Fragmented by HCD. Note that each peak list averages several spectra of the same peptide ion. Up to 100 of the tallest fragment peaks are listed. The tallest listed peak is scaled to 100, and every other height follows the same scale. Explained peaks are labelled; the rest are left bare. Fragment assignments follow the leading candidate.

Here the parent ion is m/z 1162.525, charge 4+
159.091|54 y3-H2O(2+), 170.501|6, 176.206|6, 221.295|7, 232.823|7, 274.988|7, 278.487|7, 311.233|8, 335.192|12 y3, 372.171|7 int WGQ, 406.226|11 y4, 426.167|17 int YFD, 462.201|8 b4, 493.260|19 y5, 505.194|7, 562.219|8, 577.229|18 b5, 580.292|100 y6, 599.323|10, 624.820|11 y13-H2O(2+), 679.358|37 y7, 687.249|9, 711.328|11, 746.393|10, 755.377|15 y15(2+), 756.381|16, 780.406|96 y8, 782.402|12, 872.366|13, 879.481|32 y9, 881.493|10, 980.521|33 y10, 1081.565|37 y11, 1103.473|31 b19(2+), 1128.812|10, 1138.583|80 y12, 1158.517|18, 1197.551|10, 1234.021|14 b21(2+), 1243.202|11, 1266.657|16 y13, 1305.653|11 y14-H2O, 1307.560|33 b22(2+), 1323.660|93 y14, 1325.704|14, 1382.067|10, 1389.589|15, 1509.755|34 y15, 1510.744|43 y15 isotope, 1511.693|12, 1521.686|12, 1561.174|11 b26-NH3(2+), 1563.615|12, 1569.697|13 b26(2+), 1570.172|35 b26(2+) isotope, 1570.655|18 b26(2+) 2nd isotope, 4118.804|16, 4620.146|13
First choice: VTNM[Oxidation]DPADTATYYC[Carbamidomethyl]ARDMIFNFYFDVWGQGTTVTVSSASTK [probable]
Modifications: oxidation on M4 and carbamidomethylation on C14
Monoisotopic mass: 4646.0716 Da
Matched intensity: 75%
Order not shown by the fragments: V1-M4, P6-I19, F20-N21, Y23-V26, S39-K41